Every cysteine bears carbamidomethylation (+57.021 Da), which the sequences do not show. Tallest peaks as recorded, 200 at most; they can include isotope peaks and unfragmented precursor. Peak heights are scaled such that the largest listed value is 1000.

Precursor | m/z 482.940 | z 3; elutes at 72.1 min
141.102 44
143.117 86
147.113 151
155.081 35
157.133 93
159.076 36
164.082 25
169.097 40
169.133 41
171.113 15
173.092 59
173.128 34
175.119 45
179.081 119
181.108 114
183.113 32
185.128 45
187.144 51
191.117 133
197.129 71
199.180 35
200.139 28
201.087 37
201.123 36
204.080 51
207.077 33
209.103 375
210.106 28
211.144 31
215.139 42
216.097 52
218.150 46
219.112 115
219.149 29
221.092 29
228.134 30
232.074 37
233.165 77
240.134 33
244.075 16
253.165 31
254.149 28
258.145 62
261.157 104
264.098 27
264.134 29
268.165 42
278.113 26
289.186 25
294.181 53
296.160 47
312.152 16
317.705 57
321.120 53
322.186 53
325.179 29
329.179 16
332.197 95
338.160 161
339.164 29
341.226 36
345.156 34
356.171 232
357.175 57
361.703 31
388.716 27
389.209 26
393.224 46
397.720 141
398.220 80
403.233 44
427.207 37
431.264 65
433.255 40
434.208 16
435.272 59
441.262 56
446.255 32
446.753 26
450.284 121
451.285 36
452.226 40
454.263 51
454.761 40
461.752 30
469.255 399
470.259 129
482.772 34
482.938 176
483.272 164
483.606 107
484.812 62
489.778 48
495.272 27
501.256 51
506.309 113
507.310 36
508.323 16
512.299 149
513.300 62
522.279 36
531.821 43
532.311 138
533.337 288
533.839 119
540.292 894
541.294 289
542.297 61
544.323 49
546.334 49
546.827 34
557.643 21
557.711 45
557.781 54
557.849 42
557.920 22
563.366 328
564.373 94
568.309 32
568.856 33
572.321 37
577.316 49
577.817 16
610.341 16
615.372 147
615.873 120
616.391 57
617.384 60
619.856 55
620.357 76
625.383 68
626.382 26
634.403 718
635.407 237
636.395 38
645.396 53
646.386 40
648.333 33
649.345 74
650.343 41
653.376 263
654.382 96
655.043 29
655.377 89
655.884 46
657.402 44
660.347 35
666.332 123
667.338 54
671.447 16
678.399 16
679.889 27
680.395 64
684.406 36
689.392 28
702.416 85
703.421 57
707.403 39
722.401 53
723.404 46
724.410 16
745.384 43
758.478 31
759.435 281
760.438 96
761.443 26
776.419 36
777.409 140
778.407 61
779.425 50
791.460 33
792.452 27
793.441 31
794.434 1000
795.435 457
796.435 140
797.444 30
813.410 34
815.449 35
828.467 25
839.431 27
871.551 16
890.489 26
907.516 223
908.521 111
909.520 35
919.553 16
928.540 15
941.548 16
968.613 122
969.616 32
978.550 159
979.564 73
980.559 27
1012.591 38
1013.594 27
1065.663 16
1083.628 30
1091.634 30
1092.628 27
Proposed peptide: HAFLALCALRFK 0.99
Elemental formula: C68H107N19O14S
Calculated mass: 1445.7966 Da
Protein match: Serine/threonine-protein phosphatase 4 regulatory subunit 3A (PPP4R3A, Q6IN85)
Location: 548-559
Order taken from the database: none
Fragment assignments: 147.113 [y(1)], 157.133 [internal LA-28], 181.108 [a(2)], 185.128 [internal LA], 191.117 [internal AF-28], 204.080 [internal CA-28], 209.103 [b(2)], 210.106 [b(2)+i], 219.112 [internal AF], 232.074 [internal CA], 294.181 [y(2)], 317.705 [y(5)^2], 332.197 [internal AFL], 338.160 [b(3)-18], 339.164 [b(3)-18+i], 345.156 [internal ALC], 356.171 [b(3)], 357.175 [b(3)+i], 389.209 [y(6)-17^2], 397.720 [y(6)^2], 398.220 [y(6)^2+i], 403.233 [internal AFLA], 433.255 [y(3)-17], 441.262 [a(4)], 450.284 [y(3)], 451.285 [y(3)+i], 454.263 [y(7)^2], 454.761 [y(7)^2+i], 469.255 [b(4)], 470.259 [b(4)+i], 482.938 [parent^3], 483.272 [parent^3+i], 483.606 [parent^3+2i], 489.778 [y(8)^2], 501.256 [internal CALR], 512.299 [a(5)], 513.300 [a(5)+i], 522.279 [b(5)-18], 540.292 [b(5)], 541.294 [b(5)+i], 542.297 [b(5)+2i], 546.334 [y(4)-17], 563.366 [y(4)], 564.373 [y(4)+i], 568.309 [b(10)-18^2], 577.316 [b(10)^2], 577.817 [b(10)^2+i], 619.856 [y(10)^2], 620.357 [y(10)^2+i], 625.383 [a(6)], 626.382 [a(6)+i], 634.403 [y(5)], 635.407 [y(5)+i], 653.376 [b(6)], 654.382 [b(6)+i], 655.377 [y(11)^2], 655.884 [y(11)^2+i], 777.409 [y(6)-17], 778.407 [y(6)-17+i], 794.434 [y(6)], 795.435 [y(6)+i], 796.435 [y(6)+2i], 797.444 [y(6)+3i], 813.410 [b(7)], 890.489 [y(7)-17], 907.516 [y(7)], 908.521 [y(7)+i], 909.520 [y(7)+2i], 978.550 [y(8)], 1091.634 [y(9)], 1092.628 [y(9)+i]

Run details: Organism(s): Homo sapiens. Sample conditions: strain: NB4; material: cells; medium: RPMI-1640; method: label-free nanoLC-MS/MS, Q Exactive, Top10 HCD. The digestion used trypsin. Fragmentation = HCD.